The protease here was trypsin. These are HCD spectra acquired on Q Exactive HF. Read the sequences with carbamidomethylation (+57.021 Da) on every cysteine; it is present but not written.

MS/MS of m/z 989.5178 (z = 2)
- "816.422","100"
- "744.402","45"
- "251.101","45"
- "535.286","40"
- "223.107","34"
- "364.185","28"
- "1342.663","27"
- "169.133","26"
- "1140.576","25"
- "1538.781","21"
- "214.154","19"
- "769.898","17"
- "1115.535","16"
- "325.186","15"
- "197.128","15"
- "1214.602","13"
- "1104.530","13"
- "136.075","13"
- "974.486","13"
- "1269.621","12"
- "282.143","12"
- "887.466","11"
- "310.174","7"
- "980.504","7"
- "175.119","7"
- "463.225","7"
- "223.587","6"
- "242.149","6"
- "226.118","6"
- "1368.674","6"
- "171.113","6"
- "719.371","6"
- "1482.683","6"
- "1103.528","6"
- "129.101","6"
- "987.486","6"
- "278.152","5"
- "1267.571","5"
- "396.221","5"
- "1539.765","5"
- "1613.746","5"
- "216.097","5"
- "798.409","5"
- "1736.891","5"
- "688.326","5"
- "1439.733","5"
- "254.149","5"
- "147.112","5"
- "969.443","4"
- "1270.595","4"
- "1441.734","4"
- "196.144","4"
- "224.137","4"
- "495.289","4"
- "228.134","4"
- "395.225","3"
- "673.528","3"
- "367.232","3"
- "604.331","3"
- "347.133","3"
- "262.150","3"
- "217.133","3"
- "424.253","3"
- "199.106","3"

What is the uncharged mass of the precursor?
Neutral mass = 2 × (m/z − 1.00728) = 1977.021 Da.

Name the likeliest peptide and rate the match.
QLPTPVGAVQQDPALSSNR
Reliability: 0.98

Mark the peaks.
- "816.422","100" unknown
- "744.402","45" y7
- "251.101","45" unknown
- "535.286","40" unknown
- "223.107","34" unknown
- "364.185","28" unknown
- "1342.663","27" y13
- "169.133","26" unknown
- "1140.576","25" unknown
- "1538.781","21" y15
- "214.154","19" a2
- "769.898","17" y15 2+
- "1115.535","16" y10
- "325.186","15" int. PVGA
- "197.128","15" unknown
- "1214.602","13" y11
- "1104.530","13" unknown
- "136.075","13" unknown
- "974.486","13" unknown
- "1269.621","12" unknown
- "282.143","12" unknown
- "887.466","11" unknown
- "310.174","7" unknown
- "980.504","7" parent-H2O 2+
- "175.119","7" y1
- "463.225","7" y4
- "223.587","6" unknown
- "242.149","6" b2
- "226.118","6" unknown
- "1368.674","6" unknown
- "171.113","6" unknown
- "719.371","6" unknown
- "1482.683","6" unknown
- "1103.528","6" unknown
- "129.101","6" unknown
- "987.486","6" y9
- "278.152","5" unknown
- "1267.571","5" unknown
- "396.221","5" unknown
- "1539.765","5" unknown
- "1613.746","5" unknown
- "216.097","5" unknown
- "798.409","5" unknown
- "1736.891","5" y17
- "688.326","5" unknown
- "1439.733","5" unknown
- "254.149","5" int. PVG
- "147.112","5" unknown
- "969.443","4" unknown
- "1270.595","4" unknown
- "1441.734","4" y14
- "196.144","4" unknown
- "224.137","4" b2-H2O
- "495.289","4" unknown
- "228.134","4" int. VGA
- "395.225","3" int. PTPV
- "673.528","3" unknown
- "367.232","3" unknown
- "604.331","3" unknown
- "347.133","3" unknown
- "262.150","3" unknown
- "217.133","3" unknown
- "424.253","3" int. PVGAV
- "199.106","3" unknown

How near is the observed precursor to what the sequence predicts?
The m/z calculates to 989.5213, so the error is -3.5 ppm.

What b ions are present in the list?
b2.